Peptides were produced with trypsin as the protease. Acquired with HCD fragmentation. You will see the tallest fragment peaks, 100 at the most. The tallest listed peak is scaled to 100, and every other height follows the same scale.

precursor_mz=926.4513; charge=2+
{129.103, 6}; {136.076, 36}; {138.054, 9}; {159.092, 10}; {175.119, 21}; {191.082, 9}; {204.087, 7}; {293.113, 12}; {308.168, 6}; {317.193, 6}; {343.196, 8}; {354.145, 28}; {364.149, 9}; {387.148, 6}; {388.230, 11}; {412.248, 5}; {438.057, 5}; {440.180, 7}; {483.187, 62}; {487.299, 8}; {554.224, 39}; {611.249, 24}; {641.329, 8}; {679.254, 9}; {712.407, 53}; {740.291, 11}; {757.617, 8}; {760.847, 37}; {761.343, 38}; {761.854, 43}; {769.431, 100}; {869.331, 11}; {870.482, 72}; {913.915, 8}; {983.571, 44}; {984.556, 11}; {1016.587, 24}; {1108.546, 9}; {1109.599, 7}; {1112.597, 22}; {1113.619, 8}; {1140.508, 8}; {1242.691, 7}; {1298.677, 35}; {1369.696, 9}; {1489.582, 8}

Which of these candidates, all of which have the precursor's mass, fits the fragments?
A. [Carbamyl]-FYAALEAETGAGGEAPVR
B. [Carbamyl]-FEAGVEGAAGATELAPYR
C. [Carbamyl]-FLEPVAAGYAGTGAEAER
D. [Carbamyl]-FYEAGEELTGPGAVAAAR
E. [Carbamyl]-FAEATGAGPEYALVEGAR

Answer: D
Matches (b and y ions) = 3 for A, 2 for B, 2 for C, 18 for D and 2 for E.

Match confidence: 99%
Annotated peaks:
mz,ion
136.076,Imm-Y
175.119,y1
191.082,b1
293.113,int(YE)
317.193,y3
354.145,b2
364.149,int(YEA)
387.148,int(EAGE)
388.230,y4
483.187,b3
487.299,y5
554.224,b4
611.249,b5
641.329,y14-NH3++
712.407,y8
740.291,b6
769.431,y9
869.331,b7
870.482,y10
983.571,y11
1112.597,y12
1298.677,y14
1369.696,y15